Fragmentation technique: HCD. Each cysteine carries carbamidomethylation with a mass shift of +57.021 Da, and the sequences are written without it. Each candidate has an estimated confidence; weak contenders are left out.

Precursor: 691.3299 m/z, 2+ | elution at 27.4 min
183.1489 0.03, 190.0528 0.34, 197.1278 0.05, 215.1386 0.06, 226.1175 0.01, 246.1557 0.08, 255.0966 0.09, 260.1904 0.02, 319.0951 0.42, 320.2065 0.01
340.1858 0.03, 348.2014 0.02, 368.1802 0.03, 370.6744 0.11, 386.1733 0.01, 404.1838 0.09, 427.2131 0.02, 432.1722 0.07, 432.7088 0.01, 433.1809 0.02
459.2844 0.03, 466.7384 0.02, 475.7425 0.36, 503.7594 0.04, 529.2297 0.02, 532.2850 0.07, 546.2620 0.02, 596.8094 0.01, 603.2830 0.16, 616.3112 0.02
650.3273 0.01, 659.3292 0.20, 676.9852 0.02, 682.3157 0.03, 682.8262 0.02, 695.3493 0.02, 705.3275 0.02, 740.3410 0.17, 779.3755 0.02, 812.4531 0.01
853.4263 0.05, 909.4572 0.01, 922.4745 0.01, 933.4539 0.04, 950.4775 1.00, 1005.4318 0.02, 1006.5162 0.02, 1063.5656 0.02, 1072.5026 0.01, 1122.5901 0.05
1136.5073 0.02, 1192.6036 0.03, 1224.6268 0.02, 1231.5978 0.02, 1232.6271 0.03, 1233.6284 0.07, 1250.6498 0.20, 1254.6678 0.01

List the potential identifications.
#1 [Acetyl]-M[Oxidation]EIPIHGNGEAR | confident

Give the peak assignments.
b1 190.0528
y2 246.1557
b2-CH4SO 255.0966
b2 319.0951
internal EIP 340.1858
internal PIH 348.2014
b3-CH4SO 368.1802
y7^2+ 370.6744
a3 404.1838
y8^2+ 427.2131
y9-H2O^2+ 466.7384
y9^2+ 475.7425
b4 529.2297
y10^2+ 532.2850
y5 546.2620
y11^2+ 596.8094
y6 603.2830
prec-CH4SO^2+ 659.3292
y7 740.3410
b6 779.3755
y8 853.4263
y9-NH3 933.4539
y9 950.4775
y10 1063.5656
b10-CH4SO 1072.5026
b10 1136.5073
y11 1192.6036

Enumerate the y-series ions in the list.
y2, y5, y6, y7, y8, y9, y10 and y11.

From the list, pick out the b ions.
b1, b2, b4, b6 and b10.

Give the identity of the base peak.
The ion y9 gives the peak at m/z 950.4775; it corresponds to the last 9 residues (PIHGNGEAR), charge 1+.

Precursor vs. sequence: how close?
Referenced to the computed m/z of 691.3301, the error is -0.3 ppm.